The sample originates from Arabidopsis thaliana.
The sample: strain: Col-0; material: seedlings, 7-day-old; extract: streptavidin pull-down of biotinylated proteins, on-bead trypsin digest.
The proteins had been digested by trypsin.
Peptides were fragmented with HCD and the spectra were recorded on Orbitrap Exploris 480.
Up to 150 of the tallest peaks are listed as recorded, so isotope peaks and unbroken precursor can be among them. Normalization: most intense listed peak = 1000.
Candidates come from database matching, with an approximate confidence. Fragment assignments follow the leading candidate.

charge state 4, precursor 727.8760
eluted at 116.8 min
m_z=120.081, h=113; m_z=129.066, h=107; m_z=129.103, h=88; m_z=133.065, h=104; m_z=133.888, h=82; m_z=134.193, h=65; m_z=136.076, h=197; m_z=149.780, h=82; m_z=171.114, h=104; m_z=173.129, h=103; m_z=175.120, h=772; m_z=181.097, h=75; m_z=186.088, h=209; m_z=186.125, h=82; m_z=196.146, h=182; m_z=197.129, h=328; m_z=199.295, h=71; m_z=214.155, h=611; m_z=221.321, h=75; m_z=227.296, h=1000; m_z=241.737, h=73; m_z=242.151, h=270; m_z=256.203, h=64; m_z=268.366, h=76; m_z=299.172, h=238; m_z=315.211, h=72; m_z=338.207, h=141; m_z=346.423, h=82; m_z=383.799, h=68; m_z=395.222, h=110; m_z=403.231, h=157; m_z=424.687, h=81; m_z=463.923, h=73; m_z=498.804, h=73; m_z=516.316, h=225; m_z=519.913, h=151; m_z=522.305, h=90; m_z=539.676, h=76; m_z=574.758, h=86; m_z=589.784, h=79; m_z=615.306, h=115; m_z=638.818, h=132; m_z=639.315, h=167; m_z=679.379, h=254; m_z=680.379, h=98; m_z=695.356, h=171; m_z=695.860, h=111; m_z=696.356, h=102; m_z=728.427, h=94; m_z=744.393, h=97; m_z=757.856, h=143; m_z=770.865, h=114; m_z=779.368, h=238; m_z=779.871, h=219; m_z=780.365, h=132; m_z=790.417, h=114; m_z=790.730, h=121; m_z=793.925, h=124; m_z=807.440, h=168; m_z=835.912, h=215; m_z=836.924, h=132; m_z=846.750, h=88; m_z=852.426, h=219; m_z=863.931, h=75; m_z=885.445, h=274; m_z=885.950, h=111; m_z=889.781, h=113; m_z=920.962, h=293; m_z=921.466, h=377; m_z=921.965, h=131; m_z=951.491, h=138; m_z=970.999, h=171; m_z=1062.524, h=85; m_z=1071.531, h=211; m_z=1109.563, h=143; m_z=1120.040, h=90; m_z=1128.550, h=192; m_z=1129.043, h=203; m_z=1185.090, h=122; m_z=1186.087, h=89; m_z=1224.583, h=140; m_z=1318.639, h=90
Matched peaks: 175.120 y1+; 403.231 y3+; 516.316 y4+; 679.379 y5+; 807.440 y6+; 921.466 y7+; 1109.563 y9+; 779.368 y13++; 835.912 y14++; 885.445 y15++; 920.962 y16++; 1128.550 y21++; 1185.090 y22++; 695.860 y26++++; 242.151 b2+; 790.417 y6-NH3+; 770.865 y13-NH3++; 1062.524 y20-NH3++; 1120.040 y21-NH3++; 338.207 b3-NH3+; 395.222 b4-NH3+; 522.305 b5-H2O+; 951.491 b10-H2O+; 214.155 a2+; 171.114 int LG; 186.088 int GQ; 197.129 int PV; 299.172 int LGQ; 136.076 Imm-Y; 680.379 y5+ M+1; 779.871 y13++ M+1; 885.950 y15++ M+1; 1129.043 y21++ M+1
Plausible peptides:
1) QILGQLDGGSVAVLPVIDSTNQYLLDR plus an aluminium ion in place of three protons (+23.958 Da), site not determined (fairly confident)
Taxon: Escherichia coli